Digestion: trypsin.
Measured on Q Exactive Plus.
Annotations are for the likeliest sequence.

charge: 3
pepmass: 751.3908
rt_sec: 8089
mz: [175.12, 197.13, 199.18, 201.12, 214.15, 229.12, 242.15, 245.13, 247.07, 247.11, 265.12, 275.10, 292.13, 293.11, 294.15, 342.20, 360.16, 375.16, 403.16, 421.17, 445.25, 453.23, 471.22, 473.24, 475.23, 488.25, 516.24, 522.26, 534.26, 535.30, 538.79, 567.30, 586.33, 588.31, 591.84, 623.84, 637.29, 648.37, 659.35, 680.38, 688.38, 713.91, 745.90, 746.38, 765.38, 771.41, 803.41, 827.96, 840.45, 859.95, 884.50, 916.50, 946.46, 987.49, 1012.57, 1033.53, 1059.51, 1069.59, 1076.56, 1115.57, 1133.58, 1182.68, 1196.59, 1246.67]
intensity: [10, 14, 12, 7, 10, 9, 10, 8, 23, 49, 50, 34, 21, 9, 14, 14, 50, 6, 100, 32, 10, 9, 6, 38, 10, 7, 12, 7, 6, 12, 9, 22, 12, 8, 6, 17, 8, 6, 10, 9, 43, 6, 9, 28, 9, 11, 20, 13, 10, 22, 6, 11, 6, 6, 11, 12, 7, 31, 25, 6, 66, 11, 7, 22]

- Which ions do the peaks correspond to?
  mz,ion
294.15,y2+ +M[Oxidation]K
522.26,y4+ +EV
637.29,y5+ +D
765.38,y6+ +K
1076.56,y9+ +PTL
538.79,y9++
1133.58,y10+ +G
567.30,y10++
1246.67,y11+ +I
623.84,y11++
680.38,y12++ +L
745.90,y13++ +M
803.41,y14++ +D
859.95,y15++ +I
916.50,y16++ +I
293.11,b2+ +EY
421.17,b3+ +Q
534.26,b4+ +I
1012.57,y9-CH4SO+
1069.59,y10-CH4SO+
1115.57,y10-H2O+
535.30,y10-CH4SO++
1182.68,y11-CH4SO+
591.84,y11-CH4SO++
713.91,y13-CH4SO++
771.41,y14-CH4SO++
827.96,y15-CH4SO++
884.50,y16-CH4SO++
275.10,b2-H2O+
403.16,b3-H2O+
516.24,b4-H2O+
265.12,a2+
201.12,internal-ID-CO
214.15,internal-QI-CO
229.12,internal-ID
242.15,internal-QI
245.13,internal-ML
247.07,internal-DM
292.13,internal-YQ
342.20,internal-IID
360.16,internal-IDM
473.24,internal-IIDM

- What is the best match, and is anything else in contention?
  EYQIIDMLIGPTLKDEVM[Oxidation]K, firm
Likely interfering peptide: SKEDMLNQLYSSISAIGNER, charge 3, m/z 752.37; its peaks: y1+ 175.12, y4+ 475.23, y5+ 588.31, y6+ 659.35, y7+ 746.38, y10+ 1033.53, b9+ 1059.51, y11+ 1196.59